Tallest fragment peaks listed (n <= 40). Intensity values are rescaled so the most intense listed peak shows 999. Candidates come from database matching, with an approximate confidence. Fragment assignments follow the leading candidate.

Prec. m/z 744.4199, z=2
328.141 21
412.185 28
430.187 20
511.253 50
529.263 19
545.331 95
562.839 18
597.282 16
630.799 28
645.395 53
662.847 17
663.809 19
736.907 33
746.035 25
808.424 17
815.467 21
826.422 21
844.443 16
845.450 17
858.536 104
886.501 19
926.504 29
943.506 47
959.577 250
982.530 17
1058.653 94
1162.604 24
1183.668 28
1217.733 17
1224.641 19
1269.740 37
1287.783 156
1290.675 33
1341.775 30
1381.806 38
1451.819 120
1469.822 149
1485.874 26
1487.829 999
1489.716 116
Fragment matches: 545.331 = y5, 858.536 = y7 +K(hib)V, 959.577 = y8 +T, 1058.653 = y9 +V, 430.187 = b5, 529.263 = b6 +V, 844.443 = b8 +TK(hib), 943.506 = b9 +V, 1269.740 = y12-H2O, 1341.775 = y13-NH3, 412.185 = b5-H2O, 511.253 = b6-H2O, 826.422 = b8-H2O, 982.530 = b10-H2O, 1224.641 = b12-H2O, 662.847 = b13-NH3 2+, 1487.829 = prec
Shortlist:
* EAAGTVTK(hib)VGELVK (40%)
* anything else (60%)
Neutral mass: 1486.825 Da

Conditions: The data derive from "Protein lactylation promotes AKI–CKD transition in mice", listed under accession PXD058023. Taxon: Mus musculus. Experimental condition: material: kidney. Proteins were cut into peptides with trypsin. Instrument used: timsTOF Pro. Charge deconvolution was applied to those fragments whose charge was readable.